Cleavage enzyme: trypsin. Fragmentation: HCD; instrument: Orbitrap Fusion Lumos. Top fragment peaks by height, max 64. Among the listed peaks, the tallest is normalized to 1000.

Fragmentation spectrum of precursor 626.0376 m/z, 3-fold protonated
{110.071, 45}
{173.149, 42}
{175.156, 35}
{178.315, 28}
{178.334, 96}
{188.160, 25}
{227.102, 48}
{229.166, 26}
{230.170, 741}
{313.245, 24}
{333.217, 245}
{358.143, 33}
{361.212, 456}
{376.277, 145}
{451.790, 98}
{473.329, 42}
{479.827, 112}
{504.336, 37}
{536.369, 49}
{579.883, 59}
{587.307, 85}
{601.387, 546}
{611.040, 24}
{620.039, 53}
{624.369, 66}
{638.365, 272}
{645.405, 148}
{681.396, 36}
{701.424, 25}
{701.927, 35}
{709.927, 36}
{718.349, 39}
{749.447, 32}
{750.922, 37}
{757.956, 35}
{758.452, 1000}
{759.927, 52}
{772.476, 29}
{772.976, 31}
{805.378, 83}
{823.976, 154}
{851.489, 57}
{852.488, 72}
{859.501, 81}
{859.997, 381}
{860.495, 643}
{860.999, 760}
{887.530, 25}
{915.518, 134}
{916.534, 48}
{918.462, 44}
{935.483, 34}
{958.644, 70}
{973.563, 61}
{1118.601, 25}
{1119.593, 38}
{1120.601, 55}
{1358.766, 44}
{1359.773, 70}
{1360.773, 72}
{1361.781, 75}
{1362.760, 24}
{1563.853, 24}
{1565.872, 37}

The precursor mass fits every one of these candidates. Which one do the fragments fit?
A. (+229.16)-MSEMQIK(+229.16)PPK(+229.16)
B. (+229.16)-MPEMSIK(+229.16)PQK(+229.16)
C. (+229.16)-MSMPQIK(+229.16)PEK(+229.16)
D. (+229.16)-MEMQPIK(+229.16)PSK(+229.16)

B, (+229.16)-MPEMSIK(+229.16)PQK(+229.16). In terms of matched b and y ions, the counts are 5 for A, 17 for B, 4 for C and 4 for D.

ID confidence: secure
Annotation:
* 376.277 = y1
* 504.336 = y2
* 601.387 = y3
* 958.644 = y4
* 479.827 = y4++
* 536.369 = y5++
* 579.883 = y6++
* 645.405 = y7++
* 709.927 = y8++
* 758.452 = y9++
* 361.212 = b1
* 587.307 = b3
* 718.349 = b4
* 805.378 = b5
* 918.462 = b6
* 638.365 = b7++
* 750.922 = b9++
* 749.447 = y9-H2O++
* 333.217 = a1
* 620.039 = prec-H2O+++
* 227.102 = int PE
* 358.143 = int PEM
* 915.518 = int PEMSIK(+229.16)
* 230.170 = tag ion